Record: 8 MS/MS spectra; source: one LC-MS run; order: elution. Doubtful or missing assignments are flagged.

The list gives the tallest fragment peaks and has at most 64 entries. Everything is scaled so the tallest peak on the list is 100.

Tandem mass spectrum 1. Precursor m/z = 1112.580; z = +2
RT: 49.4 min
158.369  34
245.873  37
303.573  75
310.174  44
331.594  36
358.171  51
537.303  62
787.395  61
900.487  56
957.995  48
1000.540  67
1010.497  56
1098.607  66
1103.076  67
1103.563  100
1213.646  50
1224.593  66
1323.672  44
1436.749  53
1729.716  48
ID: KGGDQTSLLVVDKETDNIYK via the M+1 peak (90%)
Precursor neutral mass: 2223.145 Da (M+1 peak)
Annotated peaks:
mz,ion
310.174,y2
537.303,y4
1010.497,y8
1224.593,y10
1323.672,y11
1436.749,y12
358.171,b4
787.395,b8
900.487,b9
1098.607,b11
1213.646,b12
1103.076,precursor-H2O++
1103.563,precursor-NH3++

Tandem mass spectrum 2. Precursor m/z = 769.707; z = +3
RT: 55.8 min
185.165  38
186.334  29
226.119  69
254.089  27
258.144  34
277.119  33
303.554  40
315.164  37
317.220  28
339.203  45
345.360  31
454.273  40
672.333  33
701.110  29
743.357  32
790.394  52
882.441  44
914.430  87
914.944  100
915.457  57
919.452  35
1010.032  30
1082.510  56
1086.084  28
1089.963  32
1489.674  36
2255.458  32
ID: TGVGYPQLSAVM(ox)EC(pam)ADAAHGLK via the M+2 peak (90%)
Precursor neutral mass: 2306.099 Da (M+2 peak)
Annotated peaks:
mz,ion
317.220,y3
454.273,y4
1489.674,y14
914.430,y17++
258.144,b3
315.164,b4
882.441,y17-CH4SO++
339.203,PQL internal

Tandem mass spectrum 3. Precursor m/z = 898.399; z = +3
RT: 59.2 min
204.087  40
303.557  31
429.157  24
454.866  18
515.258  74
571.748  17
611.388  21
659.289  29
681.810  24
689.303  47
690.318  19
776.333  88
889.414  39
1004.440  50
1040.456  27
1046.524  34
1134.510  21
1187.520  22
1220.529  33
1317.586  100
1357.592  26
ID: AAFPLHDC(pam)NFSTPSEDLSC(pam)PNER via the M+1 peak (90%)
Precursor neutral mass: 2692.175 Da (M+1 peak)
Annotated peaks:
mz,ion
515.258,y4
689.303,y5
776.333,y6
889.414,y7
1004.440,y8
1220.529,y10
1317.586,y11
659.289,y11++
1040.456,b9
1187.520,b10
1357.592,b12-H2O
429.157,PSED internal

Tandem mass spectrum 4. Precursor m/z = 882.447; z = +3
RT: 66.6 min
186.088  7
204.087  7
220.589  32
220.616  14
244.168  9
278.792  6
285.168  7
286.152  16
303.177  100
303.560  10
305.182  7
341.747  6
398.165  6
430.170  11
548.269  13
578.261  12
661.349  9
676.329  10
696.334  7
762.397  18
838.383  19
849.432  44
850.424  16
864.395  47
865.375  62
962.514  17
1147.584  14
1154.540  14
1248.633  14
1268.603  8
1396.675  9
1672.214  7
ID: WDQLKPGDDVIETGQLSTLDQSAK via the M+1 peak (90%)
Precursor neutral mass: 2644.319 Da (M+1 peak)
Annotated peaks:
mz,ion
305.182,y3
548.269,y5
661.349,y6
762.397,y7
849.432,y8
962.514,y9
1147.584,y11
1248.633,y12
430.170,b3
1154.540,b10
1396.675,b12

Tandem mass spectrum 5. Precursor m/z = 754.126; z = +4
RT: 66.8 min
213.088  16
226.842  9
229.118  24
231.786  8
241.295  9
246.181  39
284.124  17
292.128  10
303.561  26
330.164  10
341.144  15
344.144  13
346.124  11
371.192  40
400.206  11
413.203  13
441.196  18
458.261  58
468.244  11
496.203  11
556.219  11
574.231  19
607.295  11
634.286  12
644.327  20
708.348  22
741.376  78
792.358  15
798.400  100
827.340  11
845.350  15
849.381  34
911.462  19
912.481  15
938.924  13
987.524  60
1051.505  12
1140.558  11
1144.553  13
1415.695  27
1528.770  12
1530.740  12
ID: ETDLDPSSPVVGPQHNTVDILGPGEPDVK via the M+1 peak (90%)
Precursor neutral mass: 3012.475 Da (M+1 peak)
Annotated peaks:
mz,ion
246.181,y2
458.261,y4
644.327,y6
741.376,y7
371.192,y7++
798.400,y8
346.124,b3
574.231,b5
845.350,b8
1140.558,b11
1051.505,b20++
213.088,b2-H2O
441.196,b4-H2O
556.219,b5-H2O
827.340,b8-H2O
229.118,DL internal
284.124,PGE internal
330.164,TDL internal
341.144,GPGE internal
344.144,DLD internal
413.203,LDPS internal
468.244,PSSPV internal
496.203,PGEPD internal

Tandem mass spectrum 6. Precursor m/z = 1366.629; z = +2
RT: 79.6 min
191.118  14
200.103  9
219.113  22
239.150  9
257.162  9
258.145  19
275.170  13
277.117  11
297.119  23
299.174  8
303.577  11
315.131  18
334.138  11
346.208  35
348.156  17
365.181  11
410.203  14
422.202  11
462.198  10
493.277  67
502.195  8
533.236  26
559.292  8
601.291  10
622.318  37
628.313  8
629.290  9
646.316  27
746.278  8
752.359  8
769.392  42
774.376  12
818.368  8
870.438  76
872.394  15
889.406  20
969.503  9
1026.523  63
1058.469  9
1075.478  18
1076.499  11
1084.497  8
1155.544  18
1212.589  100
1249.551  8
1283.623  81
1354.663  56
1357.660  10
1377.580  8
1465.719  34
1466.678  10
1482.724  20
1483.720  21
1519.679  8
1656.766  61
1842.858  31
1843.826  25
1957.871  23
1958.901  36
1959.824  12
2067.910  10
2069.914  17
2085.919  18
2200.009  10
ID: AFEGQLQDWC(pam)QAAGEGVTFEFAQK via the M+1 peak (99%)
Precursor neutral mass: 2731.243 Da (M+1 peak)
Annotated peaks:
mz,ion
275.170,y2
346.208,y3
493.277,y4
622.318,y5
769.392,y6
870.438,y7
969.503,y8
1026.523,y9
1212.589,y11
1283.623,y12
1354.663,y13
1482.724,y14
1656.766,y15
1842.858,y16
1957.871,y17
2085.919,y18
219.113,b2
348.156,b3
533.236,b5
646.316,b6
774.376,b7
889.406,b8
1075.478,b9
1377.580,b11
1519.679,b13
257.162,y2-H2O
258.145,y2-NH3
752.359,y6-NH3
2067.910,y18-H2O
628.313,b6-H2O
629.290,b6-NH3
1058.469,b9-NH3
1843.826,b17-H2O
191.118,a2
200.103,QA internal
277.117,FE internal
297.119,EGQ-H2O internal
315.131,EGQ internal
334.138,FEG internal
462.198,FEGQ internal
1483.720,y14 isotope

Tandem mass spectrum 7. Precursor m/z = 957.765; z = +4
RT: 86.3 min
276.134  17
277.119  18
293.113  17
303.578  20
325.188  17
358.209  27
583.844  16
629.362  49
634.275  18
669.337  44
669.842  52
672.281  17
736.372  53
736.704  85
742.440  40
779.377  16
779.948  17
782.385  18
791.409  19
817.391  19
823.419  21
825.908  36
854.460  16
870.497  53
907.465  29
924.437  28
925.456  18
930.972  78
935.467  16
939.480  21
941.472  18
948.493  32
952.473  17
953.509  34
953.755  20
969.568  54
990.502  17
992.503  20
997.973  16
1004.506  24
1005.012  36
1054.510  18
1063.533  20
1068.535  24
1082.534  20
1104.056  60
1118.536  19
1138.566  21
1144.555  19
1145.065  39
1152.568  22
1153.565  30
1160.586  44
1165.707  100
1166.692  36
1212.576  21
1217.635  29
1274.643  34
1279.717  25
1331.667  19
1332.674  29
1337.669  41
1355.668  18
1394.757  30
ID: RPSPEELDKGIDPESPLFQAILDNPVVQLGLTNPK via the M+1 peak (98%)
Precursor neutral mass: 3827.031 Da (M+1 peak)
Annotated peaks:
mz,ion
358.209,y3
629.362,y6
742.440,y7
870.497,y8
969.568,y9
1165.707,y11
1279.717,y12
1394.757,y13
924.437,b8
1337.669,b12
669.337,b12++
782.385,b14++
825.908,b15++
930.972,b17++
1004.506,b18++
1068.535,b19++
1104.056,b20++
736.372,b20+++
1160.586,b21++
1274.643,b23++
1331.667,b24++
953.509,b26+++
791.409,b7-H2O
817.391,b15-NH3++
276.134,FQ internal
669.842,b12++ isotope
736.704,b20+++ isotope
1005.012,b18++ isotope

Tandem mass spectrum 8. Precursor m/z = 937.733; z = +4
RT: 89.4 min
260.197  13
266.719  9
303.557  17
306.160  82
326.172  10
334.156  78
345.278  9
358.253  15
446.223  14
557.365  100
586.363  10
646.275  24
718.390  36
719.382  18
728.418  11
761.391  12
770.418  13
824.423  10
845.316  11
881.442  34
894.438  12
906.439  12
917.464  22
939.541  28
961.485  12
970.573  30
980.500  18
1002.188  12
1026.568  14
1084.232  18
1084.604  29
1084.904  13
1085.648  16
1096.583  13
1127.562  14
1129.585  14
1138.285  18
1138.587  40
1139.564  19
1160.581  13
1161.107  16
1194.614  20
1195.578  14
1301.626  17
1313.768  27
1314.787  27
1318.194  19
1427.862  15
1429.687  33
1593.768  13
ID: FWYDMAALLTTIKDTQDIVHDLESPGIDPSIIK via the M+2 peak (60%)
Precursor neutral mass: 3746.903 Da (M+2 peak)
Annotated peaks:
mz,ion
260.197,y2
557.365,y5
939.541,y9
1318.194,y24++
334.156,b2
1138.587,y11-NH3
306.160,a2
326.172,IDP internal

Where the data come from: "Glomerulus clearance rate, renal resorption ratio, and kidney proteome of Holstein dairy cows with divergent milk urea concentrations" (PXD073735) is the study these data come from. Organism of origin: Bos taurus. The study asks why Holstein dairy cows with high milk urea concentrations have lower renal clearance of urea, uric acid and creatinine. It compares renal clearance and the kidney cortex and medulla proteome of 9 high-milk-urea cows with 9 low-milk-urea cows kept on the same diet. The sample: strain: German Holstein; material: kidney cortex and medulla; medium: total mixed ration, 15% crude protein. Proteins were digested with trypsin. Run on Q Exactive HF.